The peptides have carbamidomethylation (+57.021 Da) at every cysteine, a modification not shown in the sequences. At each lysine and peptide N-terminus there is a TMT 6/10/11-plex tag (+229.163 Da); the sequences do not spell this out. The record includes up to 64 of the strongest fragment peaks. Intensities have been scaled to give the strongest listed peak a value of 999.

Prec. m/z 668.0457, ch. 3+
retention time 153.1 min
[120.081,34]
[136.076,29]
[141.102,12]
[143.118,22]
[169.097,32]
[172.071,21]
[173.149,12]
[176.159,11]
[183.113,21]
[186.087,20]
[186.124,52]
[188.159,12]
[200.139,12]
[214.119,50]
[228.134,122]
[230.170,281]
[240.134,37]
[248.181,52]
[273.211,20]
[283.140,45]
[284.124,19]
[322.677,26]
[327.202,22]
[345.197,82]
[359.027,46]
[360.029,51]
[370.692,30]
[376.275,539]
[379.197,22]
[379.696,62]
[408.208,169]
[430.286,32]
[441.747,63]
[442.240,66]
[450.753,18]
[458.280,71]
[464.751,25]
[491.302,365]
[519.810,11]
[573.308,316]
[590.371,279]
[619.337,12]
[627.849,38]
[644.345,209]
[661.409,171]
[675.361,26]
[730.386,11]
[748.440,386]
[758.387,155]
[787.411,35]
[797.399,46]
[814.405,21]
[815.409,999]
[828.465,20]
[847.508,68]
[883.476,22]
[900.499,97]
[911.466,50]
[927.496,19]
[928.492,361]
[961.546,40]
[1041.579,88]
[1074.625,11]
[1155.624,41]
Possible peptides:
#1 DIDANGILNVSAVDK (confident, 99%)
Mods: only the fixed ones; Elemental formula: C81[13C]8H150N20[15N]2O29; Error: +0.2 ppm; Bond coverage: 14 of 14; Organism: Homo sapiens; Measured neutral mass: 2001.115 Da; Order taken from the database: none
Ions assigned:
815.41,b(6)
376.28,y(1)
748.44,y(5)
491.30,y(2)
928.49,b(7)
573.31,b(3)
230.17,tag ion
590.37,y(3)
644.35,b(4)
661.41,y(4)
758.39,b(5)
228.13,int LN
900.50,a(7)
1041.58,b(8)
345.20,b(1)
458.28,b(2)
847.51,y(6)
186.12,int NV-CO
214.12,int NV
911.47,b(7)-NH3
797.40,b(6)-H2O
1155.62,b(9)
961.55,y(7)
787.41,a(6)
430.29,a(2)
327.20,int LNV
172.07,int NG
186.09,int AN
200.14,int LN-CO
1074.63,y(8)

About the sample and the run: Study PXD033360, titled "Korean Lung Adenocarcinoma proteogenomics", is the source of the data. Taxonomy: Homo sapiens. The sample: material: lung tissue; clinical group: never-smoker lung adenocarcinoma without EGFR or ALK alteration; extract: tryptic peptides, high-pH reversed-phase fraction, global proteome; fraction: 10. Digest: trypsin. The peptide ions were fragmented by HCD; the mass spectrometer was Q Exactive.